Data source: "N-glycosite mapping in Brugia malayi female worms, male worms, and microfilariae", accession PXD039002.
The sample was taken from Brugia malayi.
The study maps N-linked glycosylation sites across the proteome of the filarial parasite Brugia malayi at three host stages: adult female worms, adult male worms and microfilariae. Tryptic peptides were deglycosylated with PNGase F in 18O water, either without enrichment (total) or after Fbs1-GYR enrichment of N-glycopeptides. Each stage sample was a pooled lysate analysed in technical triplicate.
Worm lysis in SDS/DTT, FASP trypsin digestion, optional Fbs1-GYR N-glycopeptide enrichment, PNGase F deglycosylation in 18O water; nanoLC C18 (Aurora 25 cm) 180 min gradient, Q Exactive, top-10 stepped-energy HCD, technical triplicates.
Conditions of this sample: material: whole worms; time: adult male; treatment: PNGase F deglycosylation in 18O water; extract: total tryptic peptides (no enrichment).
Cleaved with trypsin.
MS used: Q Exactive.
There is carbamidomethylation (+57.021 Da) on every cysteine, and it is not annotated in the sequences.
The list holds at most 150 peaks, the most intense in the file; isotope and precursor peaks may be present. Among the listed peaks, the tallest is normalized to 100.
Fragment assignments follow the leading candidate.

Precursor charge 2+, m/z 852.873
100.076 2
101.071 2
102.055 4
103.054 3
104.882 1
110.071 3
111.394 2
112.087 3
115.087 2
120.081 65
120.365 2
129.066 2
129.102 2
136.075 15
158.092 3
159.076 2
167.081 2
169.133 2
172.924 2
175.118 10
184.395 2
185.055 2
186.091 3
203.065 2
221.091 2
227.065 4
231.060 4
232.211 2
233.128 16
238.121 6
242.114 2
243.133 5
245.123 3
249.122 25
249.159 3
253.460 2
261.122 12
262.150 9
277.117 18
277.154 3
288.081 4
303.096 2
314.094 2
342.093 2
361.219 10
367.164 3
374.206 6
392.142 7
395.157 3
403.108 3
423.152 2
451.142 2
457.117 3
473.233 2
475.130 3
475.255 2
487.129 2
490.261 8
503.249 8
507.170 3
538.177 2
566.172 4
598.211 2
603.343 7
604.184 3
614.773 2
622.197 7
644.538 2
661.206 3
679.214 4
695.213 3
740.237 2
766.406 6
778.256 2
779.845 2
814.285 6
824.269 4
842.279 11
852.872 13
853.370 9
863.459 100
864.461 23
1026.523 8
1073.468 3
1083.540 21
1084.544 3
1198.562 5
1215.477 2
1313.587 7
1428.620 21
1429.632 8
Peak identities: 863.46 is y7, 120.08 is imm. F, 249.12 is a2, 864.46 is y7 iso1, 1428.62 is y12, 1083.54 is y9, 277.12 is b2, 233.13 is int YP-CO, 136.08 is imm. Y, 852.87 is p++, 261.12 is int YP, 842.28 is b7, 175.12 is y1, 361.22 is y3, 262.15 is y2, 853.37 is p++ iso1, 503.25 is int PYLE, 1026.52 is y8, 490.26 is y4, 1429.63 is y12 iso1, 392.14 is b3, 622.20 is b5, 1313.59 is y11, 603.34 is y5, 374.21 is int PYL, 814.29 is a7, 766.41 is y6, 1198.56 is y10, 243.13 is int LE, 824.27 is b7-H2O, 288.08 is int DDG, 102.06 is imm. E, 231.06 is int DD, 679.21 is b6, 1084.54 is y9 iso1, 507.17 is b4, 604.18 is b5-H2O, 661.21 is b6-H2O, 158.09 is y1-NH3, 245.12 is y2-NH3, 112.09 is imm. R-NH3, 277.15 is int YL, 403.11 is int DDDG, 249.16 is int YL-CO, 475.13 is int EDDD, 203.07 is int DD-CO, 473.23 is y4-NH3, 1215.48 is b10, 451.14 is int DDGY, 221.09 is int GY
Ranked matches: {"FEDDDGYPYLEVSR": "high, 99%"}
Mods: none | Formula: C76H105N17O28 | Calculated mass: 1703.7315 Da | Bonds covered: 12 of 13 | From protein: BMA-MYO-3 (Bma-myo-3, A0A1P6BIP7) | Precursor neutral mass: 1703.731 Da | Stretches of unproven order: F1-E2